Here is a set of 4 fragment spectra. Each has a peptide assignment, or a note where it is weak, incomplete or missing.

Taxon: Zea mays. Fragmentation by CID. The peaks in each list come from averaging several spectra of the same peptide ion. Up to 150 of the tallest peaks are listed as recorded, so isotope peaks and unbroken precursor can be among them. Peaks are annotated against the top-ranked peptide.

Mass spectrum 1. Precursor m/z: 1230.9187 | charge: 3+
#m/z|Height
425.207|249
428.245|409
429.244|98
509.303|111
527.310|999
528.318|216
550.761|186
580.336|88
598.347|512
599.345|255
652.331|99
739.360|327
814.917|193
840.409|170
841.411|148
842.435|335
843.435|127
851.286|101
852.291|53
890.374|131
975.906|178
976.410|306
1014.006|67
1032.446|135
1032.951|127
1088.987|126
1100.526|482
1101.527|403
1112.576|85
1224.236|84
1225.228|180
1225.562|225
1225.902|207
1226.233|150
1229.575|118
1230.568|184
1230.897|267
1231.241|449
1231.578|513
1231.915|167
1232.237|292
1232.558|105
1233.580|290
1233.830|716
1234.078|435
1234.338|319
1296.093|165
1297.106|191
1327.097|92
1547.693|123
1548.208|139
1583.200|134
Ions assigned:
| m/z | ion |
|---|---|
| 425.21 | y3 |
| 428.25 | b4 |
| 429.24 | b4 isotope |
| 509.30 | b5-H2O |
| 527.31 | b5 |
| 528.32 | b5 isotope |
| 550.76 | y9 2+ |
| 580.34 | b6-H2O |
| 598.35 | b6 |
| 599.35 | b6 isotope |
| 652.33 | y5 |
| 739.36 | y6 |
| 840.41 | y7 |
| 841.41 | y7 isotope |
| 842.44 | b8 |
| 843.44 | b8 isotope |
| 890.37 | y14 2+ |
| 975.91 | y16 2+ |
| 976.41 | y16 2+ isotope |
| 1032.45 | y17 2+ |
| 1032.95 | y17 2+ isotope |
| 1088.99 | y18 2+ |
| 1100.53 | y9 |
| 1101.53 | y9 isotope |
| 1225.23 | p-NH3 3+ |
| 1225.56 | p-NH3 3+ isotope |
| 1225.90 | p-NH3 3+ 2nd isotope |
| 1226.23 | p-NH3 3+ 3rd isotope |
| 1230.90 | p 3+ |
| 1231.24 | p 3+ isotope |
| 1231.58 | p 3+ 2nd isotope |
| 1231.92 | p 3+ 3rd isotope |
Top candidate: NSLLVAPM(ox)PTASTSQILGNNEC(cam)FEPYTSNIYSR (0.90)
Molecular formula: C159H248N42O55S2
Calculated monoisotopic mass: 3689.7342 Da

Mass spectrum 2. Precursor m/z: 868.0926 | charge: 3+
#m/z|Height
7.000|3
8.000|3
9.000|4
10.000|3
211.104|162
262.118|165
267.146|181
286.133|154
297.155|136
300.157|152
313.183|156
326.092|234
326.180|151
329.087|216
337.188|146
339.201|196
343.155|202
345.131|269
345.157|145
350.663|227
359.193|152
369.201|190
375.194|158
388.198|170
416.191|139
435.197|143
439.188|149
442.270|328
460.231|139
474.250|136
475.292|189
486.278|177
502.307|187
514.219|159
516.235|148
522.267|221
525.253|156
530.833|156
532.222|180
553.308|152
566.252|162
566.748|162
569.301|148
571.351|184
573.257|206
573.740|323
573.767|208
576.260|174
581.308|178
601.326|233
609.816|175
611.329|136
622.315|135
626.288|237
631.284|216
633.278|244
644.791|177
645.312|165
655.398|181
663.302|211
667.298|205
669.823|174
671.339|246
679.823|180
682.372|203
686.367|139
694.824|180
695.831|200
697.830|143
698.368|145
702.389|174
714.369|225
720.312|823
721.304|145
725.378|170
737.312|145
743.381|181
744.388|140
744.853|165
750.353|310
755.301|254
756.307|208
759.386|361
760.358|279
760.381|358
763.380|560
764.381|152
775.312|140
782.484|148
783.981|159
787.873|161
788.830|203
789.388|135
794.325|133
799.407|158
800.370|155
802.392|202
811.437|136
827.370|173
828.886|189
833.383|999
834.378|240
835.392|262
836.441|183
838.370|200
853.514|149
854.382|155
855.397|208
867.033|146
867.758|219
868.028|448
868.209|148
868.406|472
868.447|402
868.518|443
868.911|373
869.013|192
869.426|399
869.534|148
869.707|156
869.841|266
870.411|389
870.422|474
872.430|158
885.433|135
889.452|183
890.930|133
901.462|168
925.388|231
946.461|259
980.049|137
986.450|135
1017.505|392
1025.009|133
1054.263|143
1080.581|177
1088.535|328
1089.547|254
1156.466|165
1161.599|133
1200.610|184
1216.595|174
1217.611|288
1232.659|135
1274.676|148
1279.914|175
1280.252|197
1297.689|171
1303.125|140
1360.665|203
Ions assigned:
| m/z | ion |
|---|---|
| 211.10 | b2-H2O |
| 343.16 | b3 |
| 576.26 | y5 |
| 633.28 | y6 |
| 720.31 | y7 |
| 721.30 | y7 isotope |
| 737.31 | b7-H2O |
| 755.30 | b7 |
| 756.31 | b7 isotope |
| 833.38 | y8 |
| 834.38 | y8 isotope |
| 854.38 | b8 |
| 925.39 | b9 |
| 946.46 | y9 |
| 1017.51 | y10 |
| 1088.54 | y11 |
| 1089.55 | y11 isotope |
| 1216.60 | y12 |
| 1297.69 | y13-H2O |
Top candidate: N(deam)INPDEAVAYGAAVQAAILSGEGNEK (0.50); else NIN(deam)PDEAVAYGAAVQAAILSGEGNEK (0.40)

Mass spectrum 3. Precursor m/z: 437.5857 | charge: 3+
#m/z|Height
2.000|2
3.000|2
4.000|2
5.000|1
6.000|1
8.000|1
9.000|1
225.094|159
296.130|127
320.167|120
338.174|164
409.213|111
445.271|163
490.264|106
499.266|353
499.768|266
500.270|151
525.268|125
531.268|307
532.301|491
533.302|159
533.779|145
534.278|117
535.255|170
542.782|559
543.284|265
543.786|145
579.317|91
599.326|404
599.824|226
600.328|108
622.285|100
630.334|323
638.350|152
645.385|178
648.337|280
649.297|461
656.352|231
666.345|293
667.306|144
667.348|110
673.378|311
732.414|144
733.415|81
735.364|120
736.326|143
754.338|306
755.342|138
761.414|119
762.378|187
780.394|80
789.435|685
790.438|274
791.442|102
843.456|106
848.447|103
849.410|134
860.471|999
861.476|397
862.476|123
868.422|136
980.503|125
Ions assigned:
| m/z | ion |
|---|---|
| 225.09 | internal-SH |
| 296.13 | internal-SHA |
| 320.17 | internal-ISH-H2O |
| 338.17 | internal-ISH |
| 409.21 | internal-ISHA |
| 445.27 | y4 |
| 490.26 | y10-H2O 2+ |
| 499.27 | y10 2+ |
| 499.77 | y10 2+ isotope |
| 500.27 | y10 2+ 2nd isotope |
| 532.30 | y5 |
| 533.30 | y5 isotope |
| 533.78 | y11-H2O 2+ |
| 534.28 | y11-H2O 2+ isotope |
| 542.78 | y11 2+ |
| 543.28 | y11 2+ isotope |
| 543.79 | y11 2+ 2nd isotope |
| 579.32 | b6 |
| 599.33 | y12 2+ |
| 599.82 | y12 2+ isotope |
| 600.33 | y12 2+ 2nd isotope |
| 638.35 | a7 |
| 645.39 | y6 |
| 648.34 | b7-H2O |
| 666.35 | b7 |
| 667.35 | b7 isotope |
| 732.41 | y7 |
| 733.42 | y7 isotope |
| 761.41 | b8-H2O |
| 789.44 | y8 |
| 790.44 | y8 isotope |
| 791.44 | y8 2nd isotope |
| 848.45 | b9-H2O |
| 860.47 | y9 |
| 861.48 | y9 isotope |
| 862.48 | y9 2nd isotope |
| 980.50 | b10 |
Top candidate: LISHAGSLSNLAK (0.99)
Molecular formula: C57H99N17O18
Calculated monoisotopic mass: 1309.7354 Da

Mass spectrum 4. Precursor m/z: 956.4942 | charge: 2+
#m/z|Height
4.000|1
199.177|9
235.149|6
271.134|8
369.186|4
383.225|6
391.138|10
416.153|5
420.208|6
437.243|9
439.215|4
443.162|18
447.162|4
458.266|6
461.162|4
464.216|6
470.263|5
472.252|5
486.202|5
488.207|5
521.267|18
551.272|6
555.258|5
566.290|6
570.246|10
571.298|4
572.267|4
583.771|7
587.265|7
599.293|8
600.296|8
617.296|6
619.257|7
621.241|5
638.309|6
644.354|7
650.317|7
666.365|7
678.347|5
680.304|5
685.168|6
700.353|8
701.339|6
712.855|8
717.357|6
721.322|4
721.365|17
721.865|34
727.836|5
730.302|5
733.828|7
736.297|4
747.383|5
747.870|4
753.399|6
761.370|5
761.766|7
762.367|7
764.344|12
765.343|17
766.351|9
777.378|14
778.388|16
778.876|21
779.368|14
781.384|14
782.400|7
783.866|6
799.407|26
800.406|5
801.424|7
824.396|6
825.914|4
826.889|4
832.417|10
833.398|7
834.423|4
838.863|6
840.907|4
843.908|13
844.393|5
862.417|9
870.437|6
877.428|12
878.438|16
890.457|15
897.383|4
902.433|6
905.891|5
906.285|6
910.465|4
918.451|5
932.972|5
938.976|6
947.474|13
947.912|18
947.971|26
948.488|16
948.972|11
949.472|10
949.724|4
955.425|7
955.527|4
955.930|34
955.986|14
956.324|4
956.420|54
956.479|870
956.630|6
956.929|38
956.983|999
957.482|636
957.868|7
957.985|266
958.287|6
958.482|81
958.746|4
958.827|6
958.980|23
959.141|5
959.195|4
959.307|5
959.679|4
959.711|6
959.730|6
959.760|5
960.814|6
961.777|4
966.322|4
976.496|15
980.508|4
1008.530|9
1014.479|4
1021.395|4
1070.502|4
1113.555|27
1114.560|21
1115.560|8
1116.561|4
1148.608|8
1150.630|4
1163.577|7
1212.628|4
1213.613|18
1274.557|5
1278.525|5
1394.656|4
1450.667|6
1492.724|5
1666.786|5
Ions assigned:
| m/z | ion |
|---|---|
| 199.18 | a2 |
| 437.24 | internal-TVHV |
| 521.27 | y4 |
| 571.30 | a6 |
| 599.29 | b6 |
| 700.35 | b7 |
| 712.86 | y13-NH3 2+ |
| 721.37 | y13 2+ |
| 764.34 | y6 |
| 778.88 | y14 2+ |
| 779.37 | y14 2+ isotope |
| 781.38 | b8-H2O |
| 782.40 | b8-H2O isotope |
| 799.41 | b8 |
| 800.41 | b8 isotope |
| 877.43 | y7 |
| 918.45 | b9-H2O |
| 947.47 | p-H2O 2+ |
| 947.97 | p-NH3 2+ |
| 948.49 | p-NH3 2+ isotope |
| 956.48 | p 2+ |
| 956.98 | p 2+ isotope |
| 957.48 | p 2+ 2nd isotope |
| 957.99 | p 2+ 3rd isotope |
| 976.50 | y8 |
| 1113.56 | y9 |
| 1114.56 | y9 isotope |
| 1115.56 | y9 2nd isotope |
| 1116.56 | y9 3rd isotope |
| 1148.61 | b11 |
| 1212.63 | y10 |
| 1492.72 | b14 |
Top candidate: LLEDGATVHVLNETWSK (0.99)
Molecular formula: C85H134N22O28
Calculated monoisotopic mass: 1910.9738 Da